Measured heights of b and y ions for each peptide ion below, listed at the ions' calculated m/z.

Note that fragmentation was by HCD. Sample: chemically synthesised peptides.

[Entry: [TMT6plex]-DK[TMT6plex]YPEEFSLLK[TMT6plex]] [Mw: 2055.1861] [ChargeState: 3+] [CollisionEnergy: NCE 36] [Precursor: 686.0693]
mz           Abundance    ion
345.197      21           b1
351.731      17           b2²⁺
376.276      54           y1
433.263      41           b3²⁺
481.789      8            b4²⁺
489.360      58           y2
546.310      61           b5²⁺
596.345      6            y8²⁺
602.444      29           y3
610.832      100          b6²⁺
684.366      48           b7²⁺
689.476      49           y4
702.455      8            b2
727.882      71           b8²⁺
784.424      34           b9²⁺
836.544      37           y5
840.966      16           b10²⁺
856.505      30           y10²⁺
865.518      17           b3
965.587      23           y6
1091.614     6            b5
1094.630     8            y7
1191.682     39           y8
1220.656     9            b6
1354.746     7            y9
1367.725     4            b7
1454.757     4            b8
1567.841     3            b9
1680.925     2            b10
//

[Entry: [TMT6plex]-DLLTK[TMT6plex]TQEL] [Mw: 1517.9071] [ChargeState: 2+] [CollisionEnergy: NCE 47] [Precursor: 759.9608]
mz           Abundance    ion
132.102      2            y1
345.197      100          b1
458.281      43           b2
515.339      2            b5²⁺
571.365      23           b3
672.413      7            b4
847.509      2            y5
948.556      2            y6
//

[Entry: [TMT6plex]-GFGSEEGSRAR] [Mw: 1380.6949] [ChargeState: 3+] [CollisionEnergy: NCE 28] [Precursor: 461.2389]
mz           Abundance    ion
175.119      18           y1
246.156      4            y2
273.659      71           y5²⁺
338.180      100          y6²⁺
434.260      4            b2
491.282      16           b3
546.311      5            y5
548.263      4            y10²⁺
568.780      12           b9²⁺
578.314      14           b4
604.299      19           b10²⁺
675.353      3            y6
707.356      48           b5
836.399      18           b6
//